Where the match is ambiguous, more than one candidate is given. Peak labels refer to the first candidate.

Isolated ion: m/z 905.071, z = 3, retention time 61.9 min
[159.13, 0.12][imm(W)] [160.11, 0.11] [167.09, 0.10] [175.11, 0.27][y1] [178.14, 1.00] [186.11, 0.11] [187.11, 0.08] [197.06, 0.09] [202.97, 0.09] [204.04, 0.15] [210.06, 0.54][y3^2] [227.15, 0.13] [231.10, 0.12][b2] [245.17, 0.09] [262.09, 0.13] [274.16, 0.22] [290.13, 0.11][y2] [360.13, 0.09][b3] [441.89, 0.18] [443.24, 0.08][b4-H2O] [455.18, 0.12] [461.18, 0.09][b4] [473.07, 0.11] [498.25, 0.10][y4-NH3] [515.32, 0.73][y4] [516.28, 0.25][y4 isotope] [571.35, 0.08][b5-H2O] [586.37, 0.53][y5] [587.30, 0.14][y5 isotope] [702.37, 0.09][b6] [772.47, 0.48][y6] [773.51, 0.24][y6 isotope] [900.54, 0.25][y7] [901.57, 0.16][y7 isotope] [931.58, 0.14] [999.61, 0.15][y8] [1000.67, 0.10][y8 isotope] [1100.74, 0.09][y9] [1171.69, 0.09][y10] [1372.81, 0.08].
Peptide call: DDETQLAGGAGPEGEDATVQWAPQDR
Confidence in the match: 99%
PTMs: none
Molecular formula: C112H169N33O46
Monoisotopic mass: 2712.1899 Da
Matched intensity: 63%
Bonds covered: 14 of 25
Observed mass: 2712.191 Da
Termini: one end was not made by the enzyme

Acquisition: The digesting enzyme was trypsin. Tandem mass spectra were obtained by HCD. Low-resolution MS/MS; allow 0.5 m/z on fragment masses.